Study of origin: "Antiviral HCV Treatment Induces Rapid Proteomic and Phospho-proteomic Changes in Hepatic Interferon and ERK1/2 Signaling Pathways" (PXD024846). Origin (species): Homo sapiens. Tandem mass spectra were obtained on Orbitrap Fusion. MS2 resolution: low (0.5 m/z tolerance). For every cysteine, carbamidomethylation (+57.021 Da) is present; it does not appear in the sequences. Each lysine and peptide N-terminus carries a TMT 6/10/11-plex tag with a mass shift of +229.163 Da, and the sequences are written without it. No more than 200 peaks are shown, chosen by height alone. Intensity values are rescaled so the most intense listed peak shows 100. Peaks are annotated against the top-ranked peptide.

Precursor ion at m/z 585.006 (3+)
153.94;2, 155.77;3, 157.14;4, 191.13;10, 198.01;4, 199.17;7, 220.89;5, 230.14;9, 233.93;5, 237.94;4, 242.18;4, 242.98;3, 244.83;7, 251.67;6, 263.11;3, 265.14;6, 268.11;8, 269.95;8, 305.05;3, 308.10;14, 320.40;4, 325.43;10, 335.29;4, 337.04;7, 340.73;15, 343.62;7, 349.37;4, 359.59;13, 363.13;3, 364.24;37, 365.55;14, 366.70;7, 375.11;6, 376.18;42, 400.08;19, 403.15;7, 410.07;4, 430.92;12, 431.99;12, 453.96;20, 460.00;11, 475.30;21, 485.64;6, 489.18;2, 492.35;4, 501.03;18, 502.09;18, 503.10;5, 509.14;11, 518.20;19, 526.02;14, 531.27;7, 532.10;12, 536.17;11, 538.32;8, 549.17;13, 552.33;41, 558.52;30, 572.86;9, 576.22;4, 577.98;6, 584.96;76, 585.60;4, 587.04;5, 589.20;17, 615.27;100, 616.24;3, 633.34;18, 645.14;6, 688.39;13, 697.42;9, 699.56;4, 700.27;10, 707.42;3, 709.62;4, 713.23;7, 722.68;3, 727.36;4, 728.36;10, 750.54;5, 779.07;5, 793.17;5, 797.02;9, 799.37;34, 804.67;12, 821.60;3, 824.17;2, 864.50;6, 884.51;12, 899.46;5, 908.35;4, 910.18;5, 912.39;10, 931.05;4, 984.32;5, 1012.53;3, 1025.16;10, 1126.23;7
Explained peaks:
376.18 → y1
489.18 → y2
713.23 → y4
728.36 → b5
799.37 → b6
400.08 → b6^2
912.39 → b7
549.17 → b9^2
403.15 → a2
308.10 → y4-H3PO4^2 or b4^2
615.27 → b4 or y4-H3PO4
552.33 → precursor-H3PO4^3
Putative IDs:
* NSALIALQGS[Phospho]LK | near certain
Modifications: phosphorylation on S10
Formula: C69[13C]8H136N17[15N]2O24P
Calculated monoisotopic mass: 1751.9952 Da
Intensity explained: 28%
Cleavages seen: 7 of 11
From protein: Mastermind-like protein 2 (MAML2, Q8IZL2)
Residues: 166-177
Organism: Homo sapiens
Neutral mass: 1751.996 Da
Order taken from the database: N1-I5